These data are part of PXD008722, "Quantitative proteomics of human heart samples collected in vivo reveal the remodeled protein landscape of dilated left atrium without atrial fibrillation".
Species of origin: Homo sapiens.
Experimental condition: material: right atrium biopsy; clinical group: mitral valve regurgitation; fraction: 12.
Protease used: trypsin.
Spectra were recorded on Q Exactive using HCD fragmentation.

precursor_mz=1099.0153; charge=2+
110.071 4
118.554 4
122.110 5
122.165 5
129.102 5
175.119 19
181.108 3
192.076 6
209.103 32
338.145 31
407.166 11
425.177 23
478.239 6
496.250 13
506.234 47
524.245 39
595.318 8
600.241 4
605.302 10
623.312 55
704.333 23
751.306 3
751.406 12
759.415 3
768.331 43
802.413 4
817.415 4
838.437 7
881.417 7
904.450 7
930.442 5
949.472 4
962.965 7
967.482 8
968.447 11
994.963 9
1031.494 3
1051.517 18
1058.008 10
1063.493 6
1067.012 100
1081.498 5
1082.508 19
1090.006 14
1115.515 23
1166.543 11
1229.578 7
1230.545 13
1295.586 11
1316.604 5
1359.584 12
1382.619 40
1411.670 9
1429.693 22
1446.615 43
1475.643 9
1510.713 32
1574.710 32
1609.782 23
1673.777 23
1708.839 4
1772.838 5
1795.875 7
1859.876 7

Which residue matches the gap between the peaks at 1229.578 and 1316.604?
Subtraction gives 87.026, which matches the residue mass of serine (S) (87.032).

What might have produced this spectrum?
{"AHESVVKSEDFSLPAYM(+15.99)DR": 0.99}

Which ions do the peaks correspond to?
175.119,y1
600.241,y4
768.331,y6
881.417,y7
968.447,y8
1115.515,y9
1230.545,y10
1359.584,y11
1446.615,y12
1574.710,y13
1673.777,y14
1772.838,y15
1859.876,y16
930.442,y16^2
994.963,y17^2
1063.493,y18^2
209.103,b2
338.145,b3
425.177,b4
524.245,b5
623.312,b6
751.406,b7
838.437,b8
967.482,b9
1082.508,b10
1229.578,b11
1316.604,b12
1429.693,b13
704.333,y6-CH4SO
751.306,y6-NH3
817.415,y7-CH4SO
904.450,y8-CH4SO
1051.517,y9-CH4SO
1166.543,y10-CH4SO
1295.586,y11-CH4SO
1382.619,y12-CH4SO
1510.713,y13-CH4SO
1609.782,y14-CH4SO
1708.839,y15-CH4SO
1795.875,y16-CH4SO
962.965,y17-CH4SO^2
1031.494,y18-CH4SO^2
407.166,b4-H2O
506.234,b5-H2O
605.302,b6-H2O
949.472,b9-H2O
1411.670,b13-H2O
181.108,a2
496.250,a5
595.318,a6
1067.012,prec-CH4SO^2
1090.006,prec-H2O^2
110.071,Imm-H

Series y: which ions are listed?
y1, y4, y6, y7, y8, y9, y10, y11, y12, y13, y14, y15, y16, y17 and y18.

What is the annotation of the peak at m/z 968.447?
Ion y8 is the peak at m/z 968.447: the last 8 residues (SLPAYMDR), charge 1+.

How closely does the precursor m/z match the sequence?
Theoretical m/z 1099.0151; mass error +0.1 ppm.

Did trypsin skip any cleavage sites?
1 (after K7).